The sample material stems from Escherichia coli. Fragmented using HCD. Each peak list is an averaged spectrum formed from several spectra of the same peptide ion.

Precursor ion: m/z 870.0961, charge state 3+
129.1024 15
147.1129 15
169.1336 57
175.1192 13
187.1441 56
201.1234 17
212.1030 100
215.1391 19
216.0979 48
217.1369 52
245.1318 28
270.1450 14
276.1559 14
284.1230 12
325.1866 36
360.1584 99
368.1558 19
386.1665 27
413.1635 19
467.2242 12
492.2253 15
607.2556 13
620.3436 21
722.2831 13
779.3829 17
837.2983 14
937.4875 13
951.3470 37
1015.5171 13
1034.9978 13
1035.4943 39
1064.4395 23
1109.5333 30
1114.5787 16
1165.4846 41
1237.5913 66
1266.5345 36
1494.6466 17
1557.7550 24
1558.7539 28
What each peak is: {"y1 +R": 175.1192, "y14": 1557.7550, "y14++": 779.3829, "y19++": 1034.9978, "b2 +TI": 215.1391, "a2": 187.1441, "y14 13C": 1558.7539}
Likeliest peptide: TIPN[+0.9840]LPADEVPVGKDENDNVEVSR - possible, 55%